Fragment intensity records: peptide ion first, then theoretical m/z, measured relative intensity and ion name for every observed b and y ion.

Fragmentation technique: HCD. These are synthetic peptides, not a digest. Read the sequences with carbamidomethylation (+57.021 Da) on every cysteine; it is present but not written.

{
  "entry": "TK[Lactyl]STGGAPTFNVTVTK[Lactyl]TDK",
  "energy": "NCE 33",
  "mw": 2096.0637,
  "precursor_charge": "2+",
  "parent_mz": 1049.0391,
  "msms": [[147.113, 37, "y1"], [262.140, 49, "y2"], [302.171, 586, "b2"], [363.187, 150, "y3"], [389.203, 341, "b3"], [490.251, 15, "b4"], [563.304, 206, "y4"], [604.294, 22, "b6"], [664.351, 470, "y5"], [675.331, 69, "b7"], [711.877, 81, "y12++"], [763.420, 214, "y6"], [864.467, 421, "y7"], [963.536, 130, "y8"], [1077.579, 145, "y9"], [1224.647, 123, "y10"], [1233.611, 13, "b12"], [1325.695, 70, "y11"], [1422.747, 999, "y12"], [1493.785, 82, "y13"], [1550.806, 85, "y14"], [1607.828, 136, "y15"], [1708.875, 47, "y16"], [1795.907, 108, "y17"]]
}

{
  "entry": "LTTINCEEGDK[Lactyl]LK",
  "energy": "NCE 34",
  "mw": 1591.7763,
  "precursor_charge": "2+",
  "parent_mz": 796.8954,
  "msms": [[147.113, 388, "y1"], [215.139, 663, "b2"], [260.197, 257, "y2"], [316.187, 236, "b3"], [429.271, 41, "b4"], [460.313, 601, "y3"], [543.314, 74, "b5"], [575.340, 170, "y4"], [632.361, 999, "y5"], [761.404, 763, "y6"], [890.447, 816, "y7"]]
}

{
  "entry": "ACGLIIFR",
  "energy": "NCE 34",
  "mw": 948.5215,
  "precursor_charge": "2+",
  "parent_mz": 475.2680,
  "msms": [[175.119, 158, "y1"], [232.075, 138, "b2"], [274.681, 4, "y4++"], [289.096, 148, "b3"], [322.187, 109, "y2"], [402.181, 23, "b4"], [435.271, 252, "y3"], [439.749, 16, "y7++"], [515.265, 4, "b5"], [548.355, 361, "y4"], [661.440, 142, "y5"], [718.461, 999, "y6"], [878.492, 54, "y7"]]
}

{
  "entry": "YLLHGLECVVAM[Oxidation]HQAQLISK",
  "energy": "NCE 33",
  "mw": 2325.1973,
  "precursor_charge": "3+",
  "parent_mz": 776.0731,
  "msms": [[147.113, 423, "y1"], [234.145, 999, "y2"], [277.155, 659, "b2"], [347.229, 256, "y3"], [460.313, 183, "y4"], [462.767, 232, "y8++"], [527.298, 196, "b4"], [571.803, 78, "y10++"], [584.319, 116, "b5"], [588.372, 68, "y5"], [659.409, 356, "y6"], [787.467, 287, "y7"], [826.446, 128, "b7"], [900.461, 88, "y16++"], [924.526, 307, "y8"], [1071.562, 112, "y9"], [1142.599, 233, "y10"], [1241.667, 107, "y11"]]
}

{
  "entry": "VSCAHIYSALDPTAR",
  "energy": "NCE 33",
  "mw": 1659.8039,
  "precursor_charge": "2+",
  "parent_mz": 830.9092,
  "msms": [[175.119, 120, "y1"], [187.108, 12, "b2"], [347.138, 26, "b3"], [418.175, 22, "b4"], [444.257, 999, "y4"], [555.234, 297, "b5"], [559.283, 41, "y5"], [622.325, 63, "y11++"], [668.318, 193, "b6"], [737.859, 22, "y13++"], [743.405, 38, "y7"], [781.375, 25, "y14++"], [830.437, 163, "y8"], [831.382, 323, "b7"], [918.414, 24, "b8"], [989.451, 18, "b9"], [993.500, 526, "y9"], [1102.535, 20, "b10"], [1106.584, 250, "y10"], [1217.562, 78, "b11"], [1243.643, 126, "y11"], [1314.680, 49, "y12"]]
}

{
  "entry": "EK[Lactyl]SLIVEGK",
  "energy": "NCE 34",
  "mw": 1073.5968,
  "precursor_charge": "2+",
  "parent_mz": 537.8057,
  "msms": [[147.113, 186, "y1"], [204.134, 655, "y2"], [330.166, 169, "b2"], [333.177, 540, "y3"], [417.198, 91, "b3"], [432.245, 804, "y4"], [473.284, 48, "y8++"], [530.282, 48, "b4"], [545.329, 485, "y5"], [643.366, 21, "b5"], [658.413, 249, "y6"], [745.445, 999, "y7"], [945.562, 43, "y8"]]
}

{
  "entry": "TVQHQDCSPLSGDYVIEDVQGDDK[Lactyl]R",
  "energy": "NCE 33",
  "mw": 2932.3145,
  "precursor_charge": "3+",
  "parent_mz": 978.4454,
  "msms": [[175.119, 645, "y1"], [375.235, 776, "y2"], [490.262, 190, "y3"], [662.310, 634, "y5"], [709.326, 229, "b6"], [790.369, 493, "y6"], [889.437, 481, "y7"], [1004.464, 755, "y8"], [1053.442, 456, "b9"], [1133.507, 999, "y9"], [1246.591, 835, "y10"], [1345.659, 270, "y11"]]
}

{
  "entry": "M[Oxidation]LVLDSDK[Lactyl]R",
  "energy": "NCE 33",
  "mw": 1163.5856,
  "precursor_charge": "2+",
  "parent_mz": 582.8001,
  "msms": [[175.119, 251, "y1"], [261.127, 522, "b2"], [360.195, 540, "b3"], [375.235, 568, "y2"], [490.262, 30, "y3"], [577.294, 380, "y4"], [692.321, 479, "y5"], [805.405, 999, "y6"], [904.473, 697, "y7"], [1017.557, 81, "y8"]]
}

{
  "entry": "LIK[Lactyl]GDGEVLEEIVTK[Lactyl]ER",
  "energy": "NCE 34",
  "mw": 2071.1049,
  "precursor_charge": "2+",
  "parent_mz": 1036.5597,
  "msms": [[175.119, 312, "y1"], [227.175, 93, "b2"], [304.162, 118, "y2"], [427.292, 312, "b3"], [484.313, 47, "b4"], [504.278, 180, "y3"], [605.325, 433, "y4"], [704.394, 388, "y5"], [785.404, 71, "b7"], [817.478, 303, "y6"], [884.472, 54, "b8"], [946.520, 401, "y7"], [1075.563, 654, "y8"], [1188.647, 999, "y9"], [1287.715, 601, "y10"], [1416.758, 143, "y11"], [1473.780, 397, "y12"], [1588.807, 154, "y13"], [1645.828, 834, "y14"], [1845.944, 94, "y15"]]
}